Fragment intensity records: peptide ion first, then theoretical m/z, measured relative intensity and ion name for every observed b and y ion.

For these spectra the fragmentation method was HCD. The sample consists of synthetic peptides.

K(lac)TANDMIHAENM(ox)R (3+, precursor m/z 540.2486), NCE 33
175.119 45 y1
244.129 3 b4^2
302.171 33 b2
373.208 11 b3
387.172 56 y6^2
436.197 13 y3
443.714 6 y7^2
487.251 7 b4
492.234 7 b8^2
509.234 11 y8^2
565.240 25 y4
566.747 15 y9^2
592.274 14 b10^2
602.278 19 b5
623.769 27 y10^2
636.277 72 y5
659.287 79 y11^2
709.811 50 y12^2
733.319 3 b6
773.336 100 y6
886.420 30 y7
1017.460 8 y8
1132.487 8 y9
1246.530 4 y10

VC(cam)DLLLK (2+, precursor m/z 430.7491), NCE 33
147.113 38 y1
260.106 13 b2
260.197 54 y2
373.281 31 y3
375.133 20 b3
381.215 3 y6^2
486.365 26 y4
488.217 6 b4
601.392 43 y5
761.423 100 y6

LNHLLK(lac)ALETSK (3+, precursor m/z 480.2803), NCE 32
147.113 43 y1
228.134 5 b2
234.145 44 y2
289.163 13 y5^2
324.682 8 y6^2
335.193 60 y3
365.193 55 b3
396.242 28 b6^2
424.740 21 y7^2
431.761 6 b7^2
464.235 74 y4
478.277 71 b4
577.319 84 y5
591.361 54 b5
646.864 1 b11^2
648.356 100 y6
663.375 14 y11^2
791.477 22 b6
848.472 23 y7
862.515 17 b7
961.556 5 y8
1074.641 6 y9

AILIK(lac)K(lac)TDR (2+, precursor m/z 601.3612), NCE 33
175.119 100 y1
185.128 77 b2
290.146 10 y2
298.213 43 b3
391.194 17 y3
396.217 5 y5^2
452.759 7 y6^2
591.310 41 y4
791.426 94 y5
904.510 46 y6
1017.594 22 y7

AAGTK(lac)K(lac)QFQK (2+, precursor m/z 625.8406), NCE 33
143.081 39 b2
147.113 44 y1
200.103 15 b3
275.171 19 y2
301.151 8 b4
422.240 44 y3
475.769 21 y6^2
501.267 5 b5
526.293 11 y7^2
550.298 40 y4
554.803 6 y8^2
590.322 4 y9^2
701.383 6 b6
750.414 100 y5
829.441 4 b7
950.531 66 y6
976.510 3 b8
1051.578 17 y7
1104.568 4 b9
1108.600 60 y8
1179.637 3 y9

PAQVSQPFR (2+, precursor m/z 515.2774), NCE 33
169.097 38 b2
175.119 17 y1
297.156 66 b3
317.669 1 y5^2
322.187 2 y2
396.224 7 b4
419.240 35 y3
431.233 1 y7^2
483.256 2 b5
547.299 11 y4
611.315 1 b6
634.331 100 y5
733.399 81 y6
861.458 89 y7
932.495 89 y8